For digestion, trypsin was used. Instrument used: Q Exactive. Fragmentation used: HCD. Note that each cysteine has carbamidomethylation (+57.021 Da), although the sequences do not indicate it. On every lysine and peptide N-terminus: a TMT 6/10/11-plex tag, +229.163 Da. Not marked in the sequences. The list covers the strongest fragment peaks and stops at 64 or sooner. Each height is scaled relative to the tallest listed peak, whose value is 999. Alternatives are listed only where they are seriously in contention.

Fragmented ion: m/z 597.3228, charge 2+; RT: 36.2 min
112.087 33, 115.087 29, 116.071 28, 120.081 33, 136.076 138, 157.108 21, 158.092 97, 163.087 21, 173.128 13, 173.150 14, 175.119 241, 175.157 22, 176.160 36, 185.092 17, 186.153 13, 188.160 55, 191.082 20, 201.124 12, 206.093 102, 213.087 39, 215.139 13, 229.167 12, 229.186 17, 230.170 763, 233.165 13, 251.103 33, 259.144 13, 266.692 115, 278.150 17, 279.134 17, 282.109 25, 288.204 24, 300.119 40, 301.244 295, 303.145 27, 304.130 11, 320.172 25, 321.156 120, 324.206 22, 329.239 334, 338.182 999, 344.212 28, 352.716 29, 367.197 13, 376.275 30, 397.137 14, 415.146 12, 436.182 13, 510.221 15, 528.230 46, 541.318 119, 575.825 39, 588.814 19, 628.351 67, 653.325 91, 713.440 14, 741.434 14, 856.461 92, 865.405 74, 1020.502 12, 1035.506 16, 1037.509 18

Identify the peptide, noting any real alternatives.
VPDSIDYR
Match confidence: very high
Not ruled out: nothing close

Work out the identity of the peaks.
imm R-NH3 112.087; imm Y 136.076; y1-H2O 157.108; y1-NH3 158.092; internal-SI-CO 173.128; y1 175.119; internal-PD-CO 185.092; internal-SI 201.124; internal-PD 213.087; whole tag 230.170; internal-PDS-H2O 282.109; internal-PDS 300.119; a1 301.244; y2-H2O 320.172; y2-NH3 321.156; b1 329.239; y2 338.182; y3-NH3 436.182; internal-PDSID 528.230; b3 541.318; p-NH3²⁺ 588.814; b4 628.351; y5 653.325; a5 713.440; b5 741.434; b6 856.461; y7 865.405

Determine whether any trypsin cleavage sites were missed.
Missed sites: 0.

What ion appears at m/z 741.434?
The ion b5 gives the peak at m/z 741.434; it corresponds to the first 5 residues (VPDSI), charge 1+.